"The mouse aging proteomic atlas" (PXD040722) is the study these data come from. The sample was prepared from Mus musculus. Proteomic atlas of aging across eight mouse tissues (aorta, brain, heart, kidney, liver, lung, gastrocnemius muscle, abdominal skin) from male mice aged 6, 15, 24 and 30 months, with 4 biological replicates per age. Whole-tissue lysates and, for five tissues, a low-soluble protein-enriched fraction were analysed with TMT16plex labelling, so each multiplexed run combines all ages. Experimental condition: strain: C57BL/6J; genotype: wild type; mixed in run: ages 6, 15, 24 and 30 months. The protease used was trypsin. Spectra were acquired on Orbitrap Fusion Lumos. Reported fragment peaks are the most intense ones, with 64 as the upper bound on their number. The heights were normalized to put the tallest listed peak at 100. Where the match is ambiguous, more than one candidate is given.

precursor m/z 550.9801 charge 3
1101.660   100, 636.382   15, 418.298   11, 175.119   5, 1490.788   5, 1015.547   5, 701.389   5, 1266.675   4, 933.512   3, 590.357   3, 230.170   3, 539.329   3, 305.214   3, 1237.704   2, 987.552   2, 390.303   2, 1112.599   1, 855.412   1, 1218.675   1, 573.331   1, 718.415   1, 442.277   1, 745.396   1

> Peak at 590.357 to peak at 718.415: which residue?
Between the peaks lies a gap of 128.058, matching glutamine (Q), for which the residue mass is 128.059.

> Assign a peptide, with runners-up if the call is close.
{"(tmtpro)-ERQPAEPPGPLR": "99%"}

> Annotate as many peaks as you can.
636.382: y_6 | 175.119: y_1 | 1015.547: b_6 | 701.389: b_3-17 | 1266.675: b_9 | 933.512: y_9 | 590.357: b_2 | 539.329: y_5 | 305.214: whole tag | 987.552: a_6 | 1112.599: b_7 | 573.331: b_2-17 | 718.415: b_3 | 442.277: y_4

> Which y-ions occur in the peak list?
y1, y4, y5, y6 and y9.

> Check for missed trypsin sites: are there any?
Cleavage was missed after R2, for a total of 1.

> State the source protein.
Tensin-1 (Tns1, E9Q0S6), residues 1038 to 1049.